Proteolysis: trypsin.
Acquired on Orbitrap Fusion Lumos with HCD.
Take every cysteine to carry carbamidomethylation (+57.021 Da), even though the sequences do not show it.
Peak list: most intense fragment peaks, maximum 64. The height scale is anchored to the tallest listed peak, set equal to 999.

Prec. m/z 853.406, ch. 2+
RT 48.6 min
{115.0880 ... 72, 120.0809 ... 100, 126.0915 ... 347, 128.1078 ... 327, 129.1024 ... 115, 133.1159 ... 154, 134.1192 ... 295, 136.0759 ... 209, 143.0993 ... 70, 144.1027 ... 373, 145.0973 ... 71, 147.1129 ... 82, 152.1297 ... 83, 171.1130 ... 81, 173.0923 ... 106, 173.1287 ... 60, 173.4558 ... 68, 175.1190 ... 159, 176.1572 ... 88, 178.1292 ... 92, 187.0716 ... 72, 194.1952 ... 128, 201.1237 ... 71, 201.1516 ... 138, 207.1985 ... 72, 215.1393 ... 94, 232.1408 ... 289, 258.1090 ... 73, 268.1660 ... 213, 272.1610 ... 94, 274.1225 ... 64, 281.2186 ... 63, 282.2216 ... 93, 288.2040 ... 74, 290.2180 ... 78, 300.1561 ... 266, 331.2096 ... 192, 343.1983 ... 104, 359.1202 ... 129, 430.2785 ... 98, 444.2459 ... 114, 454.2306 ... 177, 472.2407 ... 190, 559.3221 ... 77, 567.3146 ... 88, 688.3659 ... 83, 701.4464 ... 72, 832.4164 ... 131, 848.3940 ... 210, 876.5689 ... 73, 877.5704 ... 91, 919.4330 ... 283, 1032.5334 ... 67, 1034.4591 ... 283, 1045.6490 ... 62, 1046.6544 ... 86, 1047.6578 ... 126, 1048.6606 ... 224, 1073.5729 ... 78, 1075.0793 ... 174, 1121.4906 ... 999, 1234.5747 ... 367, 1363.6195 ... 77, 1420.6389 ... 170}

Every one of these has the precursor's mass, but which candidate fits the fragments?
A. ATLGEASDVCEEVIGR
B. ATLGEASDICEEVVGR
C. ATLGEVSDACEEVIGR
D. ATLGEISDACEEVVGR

Answer: D

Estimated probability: 0.99
Annotated peaks: a(2) = 145.0973; int. LG = 171.1130; b(2) = 173.0923; int. IS-CO = 173.1287; y(1) = 175.1190; int. GE = 187.0716; int. IS = 201.1237; int. TL = 215.1393; y(2) = 232.1408; b(3)-H2O = 268.1660; int. TLG = 272.1610; int. LGE = 300.1561; y(3) = 331.2096; b(4) = 343.1983; y(4) = 430.2785; a(5) = 444.2459; b(5)-H2O = 454.2306; b(5) = 472.2407; y(5) = 559.3221; b(6)-H2O = 567.3146; y(6) = 688.3659; y(7) = 848.3940; y(8) = 919.4330; y(9) = 1034.4591; y(10) = 1121.4906; y(11) = 1234.5747; y(12) = 1363.6195; y(13) = 1420.6389